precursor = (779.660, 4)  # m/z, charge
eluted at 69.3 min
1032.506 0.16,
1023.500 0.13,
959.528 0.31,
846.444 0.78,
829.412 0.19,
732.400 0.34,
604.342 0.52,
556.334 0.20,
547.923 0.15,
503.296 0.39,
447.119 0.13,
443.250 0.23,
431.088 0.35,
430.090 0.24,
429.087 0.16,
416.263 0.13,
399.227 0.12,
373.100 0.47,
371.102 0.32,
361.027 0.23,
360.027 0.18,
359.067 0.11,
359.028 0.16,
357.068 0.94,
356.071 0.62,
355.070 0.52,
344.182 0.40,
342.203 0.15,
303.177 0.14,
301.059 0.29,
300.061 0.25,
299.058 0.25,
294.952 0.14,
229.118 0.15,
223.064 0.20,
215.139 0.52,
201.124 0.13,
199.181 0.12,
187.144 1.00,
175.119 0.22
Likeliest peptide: TLEVLVADLVSAQKDTTENELNQTSLQR
Match confidence: fairly high, 90%
Calculated monoisotopic mass: 3114.6045 Da
Bonds covered: 12 of 27
Source protein: Baculoviral IAP repeat-containing protein 8 (BIRC8, Q96P09)
Protein positions: 145-172
Precursor neutral mass: 3114.611 Da
Peak annotations:
175.119  y_1
303.177  y_2
416.263  y_3
503.296  y_4
604.342  y_5
732.400  y_6
846.444  y_7
959.528  y_8
215.139  b_2
344.182  b_3
443.250  b_4
556.334  b_5
829.412  y_7-NH3
1023.500  y_18-NH3^2
187.144  a_2
201.124  int. SL
229.118  int. EV
342.203  int. LEV
399.227  int. LVAD

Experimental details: Sample from Homo sapiens. Protein digestion was performed with trypsin. Fragmentation | HCD.